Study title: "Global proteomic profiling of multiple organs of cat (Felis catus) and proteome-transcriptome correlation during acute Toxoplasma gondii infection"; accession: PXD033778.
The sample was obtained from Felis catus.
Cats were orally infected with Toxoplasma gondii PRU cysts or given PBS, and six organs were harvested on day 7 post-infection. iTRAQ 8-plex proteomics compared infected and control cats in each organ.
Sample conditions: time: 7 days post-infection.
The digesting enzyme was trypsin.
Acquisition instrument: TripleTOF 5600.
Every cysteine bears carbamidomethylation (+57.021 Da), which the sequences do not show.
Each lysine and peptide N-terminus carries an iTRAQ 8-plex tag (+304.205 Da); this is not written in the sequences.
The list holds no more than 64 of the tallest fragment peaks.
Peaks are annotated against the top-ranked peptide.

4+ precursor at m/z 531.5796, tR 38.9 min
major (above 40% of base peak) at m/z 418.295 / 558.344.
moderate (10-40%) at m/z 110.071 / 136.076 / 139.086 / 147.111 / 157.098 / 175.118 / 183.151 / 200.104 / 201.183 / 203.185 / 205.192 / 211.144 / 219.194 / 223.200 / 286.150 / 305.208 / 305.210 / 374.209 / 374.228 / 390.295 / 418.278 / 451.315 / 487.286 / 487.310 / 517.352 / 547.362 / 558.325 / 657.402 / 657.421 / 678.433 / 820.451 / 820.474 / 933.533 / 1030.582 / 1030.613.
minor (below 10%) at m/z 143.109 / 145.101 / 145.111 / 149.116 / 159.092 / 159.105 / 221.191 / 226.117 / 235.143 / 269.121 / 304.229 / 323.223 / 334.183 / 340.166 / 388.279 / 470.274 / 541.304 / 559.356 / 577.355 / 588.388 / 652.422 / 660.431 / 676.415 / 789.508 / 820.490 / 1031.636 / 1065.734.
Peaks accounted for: {"imm(Y)": 136.076, "y1": 175.118, "y2-NH3": 286.150, "whole tag": 305.210, "y3": 374.209, "a1": 390.295, "b1": 418.295, "y4-NH3": 470.274, "y5-NH3": 541.304, "b5++": 547.362, "y5": 558.344, "int(GSK)": 577.355, "b7++": 652.422, "y6": 657.402, "y7": 820.474, "y8": 933.533, "y9": 1030.613}
Rank 1: IVGSKPLYVALAQR
Conf.: 99%
Molecular formula: C84[13C]14H167N25[15N]2O24
Theoretical neutral mass: 2122.3088 Da
Share of listed intensity explained: 41%
Bond coverage: 8 of 13
From protein: Polyadenylate-binding protein (PABPC4, A0ABI8AHM2)
Location: 397-410
Taxon: Felis catus
Stretches of unproven order: V2-K5, A10-L11, A12-Q13